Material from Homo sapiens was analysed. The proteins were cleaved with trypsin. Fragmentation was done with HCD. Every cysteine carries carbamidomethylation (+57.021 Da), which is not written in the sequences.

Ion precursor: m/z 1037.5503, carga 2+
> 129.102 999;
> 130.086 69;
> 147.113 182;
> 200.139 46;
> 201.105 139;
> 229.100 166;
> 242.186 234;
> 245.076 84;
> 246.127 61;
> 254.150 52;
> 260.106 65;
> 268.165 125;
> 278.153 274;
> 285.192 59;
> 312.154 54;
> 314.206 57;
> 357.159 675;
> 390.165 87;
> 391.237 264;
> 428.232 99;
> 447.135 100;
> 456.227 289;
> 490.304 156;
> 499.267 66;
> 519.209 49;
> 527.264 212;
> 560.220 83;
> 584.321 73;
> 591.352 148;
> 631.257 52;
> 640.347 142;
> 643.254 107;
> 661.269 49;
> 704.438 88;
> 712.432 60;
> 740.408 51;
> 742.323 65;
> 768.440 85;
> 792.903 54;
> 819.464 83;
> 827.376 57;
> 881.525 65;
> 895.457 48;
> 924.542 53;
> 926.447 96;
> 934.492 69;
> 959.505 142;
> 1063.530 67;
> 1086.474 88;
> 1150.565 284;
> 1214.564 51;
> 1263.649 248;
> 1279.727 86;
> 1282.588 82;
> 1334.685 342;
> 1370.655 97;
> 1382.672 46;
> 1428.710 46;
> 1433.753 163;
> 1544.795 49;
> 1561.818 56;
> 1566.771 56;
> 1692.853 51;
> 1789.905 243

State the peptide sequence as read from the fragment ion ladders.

Converting the precursor at m/z 1037.5503 (2+) to neutral mass gives 2073.086 Da.

y series read C-terminus first; origin at water plus a proton (19.018):
y1 147.113: +128.095 = K
y2 278.153: +131.040 = M
y3 391.237: +113.084 = L/I
y4 490.304: +99.067 = V
y5 591.352: +101.048 = T
y6 704.438: +113.086 = L/I
y7 819.464: +115.026 = D
y8 934.492: +115.028 = D
y9 1063.530: +129.038 = E
y10 1150.565: +87.035 = S
y11 1263.649: +113.084 = L/I
y12 1334.685: +71.036 = A
y13 1433.753: +99.068 = V
y14 1561.818: +128.065 = Q
y15 1692.853: +131.035 = M
y16 1789.905: +97.052 = P
Last y ion to MH+: 284.19 = a gap that may be K + R (this step gives no order)

Series: b; read from: N-terminus; start: a proton (1.007):
b2 285.192: +284.185 = a gap that may be K + R (this step gives no order)
b? 740.408: +455.216 = a gap of unknown composition
b? 1370.655: +630.247 = a gap of unknown composition

Putting the steps together: [284.185]PMQVALSEDDLTVLMK. This is not a full sequence. Read L as L or I.

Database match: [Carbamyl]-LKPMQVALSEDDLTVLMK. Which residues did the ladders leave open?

[Carbamyl]-LK weighs 284.185, for the gap of 284.185.
Total: 2073.085 Da calculated, 2073.086 Da from the precursor.

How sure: 99%
Annotated peaks: 129.10: a1; 130.09: y1-17; 147.11: y1; 201.11: int(PM-28); 229.10: int(PM); 245.08: int(ED); 260.11: int(MQ); 268.17: b2-17; 278.15: y2; 285.19: b2; 314.21: int(LTV); 357.16: int(PMQ); 391.24: y3; 447.14: int(SEDD); 456.23: int(PMQV); 490.30: y4; 527.26: int(PMQVA); 591.35: y5; 640.35: int(PMQVAL); 704.44: y6; 740.41: b6; 792.90: b14^2+; 819.46: y7; 895.46: y16^2+; 934.49: y8; 959.51: y17^2+; 1063.53: y9; 1150.57: y10; 1263.65: y11; 1334.69: y12; 1370.66: b12; 1433.75: y13; 1544.80: y14-17; 1561.82: y14; 1566.77: b14-18; 1692.85: y15; 1789.91: y16